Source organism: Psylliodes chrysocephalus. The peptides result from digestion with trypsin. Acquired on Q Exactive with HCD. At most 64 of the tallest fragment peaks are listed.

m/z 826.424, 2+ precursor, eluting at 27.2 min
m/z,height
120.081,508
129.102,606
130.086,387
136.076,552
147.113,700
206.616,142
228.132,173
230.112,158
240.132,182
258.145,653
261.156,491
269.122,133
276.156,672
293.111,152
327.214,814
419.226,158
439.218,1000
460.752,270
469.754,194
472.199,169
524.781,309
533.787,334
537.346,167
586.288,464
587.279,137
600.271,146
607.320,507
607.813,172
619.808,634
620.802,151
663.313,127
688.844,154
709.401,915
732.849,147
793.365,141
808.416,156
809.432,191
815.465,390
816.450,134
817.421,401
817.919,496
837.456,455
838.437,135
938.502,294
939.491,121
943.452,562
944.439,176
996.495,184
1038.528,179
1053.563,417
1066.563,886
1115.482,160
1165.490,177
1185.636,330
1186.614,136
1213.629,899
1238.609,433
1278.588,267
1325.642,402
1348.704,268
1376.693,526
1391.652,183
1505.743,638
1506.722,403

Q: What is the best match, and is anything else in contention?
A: AVRPIGDGATQFYEK
ID confidence: 0.99
Could also be: -

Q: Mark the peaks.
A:
y1: 147.113
y2: 276.156
y3: 439.218
y4: 586.288
y8: 943.452
y10: 1115.482
y12: 1325.642
y12 2+: 663.313
b3: 327.214
b5: 537.346
b7: 709.401
b9: 837.456
b9 2+: 419.226
b10: 938.502
b10 2+: 469.754
b11: 1066.563
b11 2+: 533.787
b12: 1213.629
b12 2+: 607.320
b13: 1376.693
b13 2+: 688.844
b14: 1505.743
y1-H2O: 129.102
y1-NH3: 130.086
y2-H2O: 258.145
y13-NH3 2+: 732.849
b10-H2O 2+: 460.752
b11-H2O 2+: 524.781
a12: 1185.636
a13: 1348.704
precursor-H2O 2+: 817.421
precursor-NH3 2+: 817.919
internal TQ: 230.112
internal YE: 293.111
immonium F: 120.081
immonium Y: 136.076